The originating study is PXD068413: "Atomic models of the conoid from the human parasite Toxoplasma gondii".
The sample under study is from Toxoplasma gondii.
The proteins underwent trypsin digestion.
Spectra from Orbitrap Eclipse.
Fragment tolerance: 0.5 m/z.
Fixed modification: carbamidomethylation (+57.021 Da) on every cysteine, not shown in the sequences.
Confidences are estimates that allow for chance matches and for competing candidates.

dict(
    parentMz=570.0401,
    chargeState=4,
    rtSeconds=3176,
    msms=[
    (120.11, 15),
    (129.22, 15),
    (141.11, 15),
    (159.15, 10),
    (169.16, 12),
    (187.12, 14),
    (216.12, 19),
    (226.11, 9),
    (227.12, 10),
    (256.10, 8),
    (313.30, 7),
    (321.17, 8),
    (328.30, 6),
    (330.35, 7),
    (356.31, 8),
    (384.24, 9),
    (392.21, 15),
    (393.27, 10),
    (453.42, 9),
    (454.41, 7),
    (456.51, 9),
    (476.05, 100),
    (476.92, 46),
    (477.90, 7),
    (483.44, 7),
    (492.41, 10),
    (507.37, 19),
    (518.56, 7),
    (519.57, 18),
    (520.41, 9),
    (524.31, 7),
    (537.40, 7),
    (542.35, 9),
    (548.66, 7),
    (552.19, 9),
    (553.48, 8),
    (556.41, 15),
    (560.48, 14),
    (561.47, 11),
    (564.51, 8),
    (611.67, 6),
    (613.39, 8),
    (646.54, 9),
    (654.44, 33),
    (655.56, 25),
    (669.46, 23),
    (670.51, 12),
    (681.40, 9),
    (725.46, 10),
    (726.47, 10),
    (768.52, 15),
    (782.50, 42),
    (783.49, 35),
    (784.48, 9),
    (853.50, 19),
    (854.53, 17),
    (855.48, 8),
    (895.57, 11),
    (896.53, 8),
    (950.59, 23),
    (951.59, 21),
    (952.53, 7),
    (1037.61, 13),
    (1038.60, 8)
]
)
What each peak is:
mz,ion
321.17,y3
507.37,y5
654.44,y6
725.46,y7
782.50,y8
853.50,y9
950.59,y10
476.05,y10++
1037.61,y11
519.57,y11++
330.35,b3
556.41,b5
669.46,b6
768.52,b7
492.41,b9++
129.22,y1-H2O
313.30,b3-NH3
120.11,immonium F
670.51,b6 iso1
1038.60,y11 iso1
Candidate: SKNPEIVNTASVSPAGAFDASSK
ID confidence: confident
Chemical formula: C97H157N27O36; Monoisotopic mass: 2276.1285 Da; Matched intensity: 45%; Source protein: Eukaryotic porin protein (TGME49_263300, A0A125YUK0); Organism: Toxoplasma gondii; Neutral mass: 2276.131 Da; Stretches of unproven order: S1-N3, P4-E5, N8-T9, A10-V12, D19-A20, S21-K23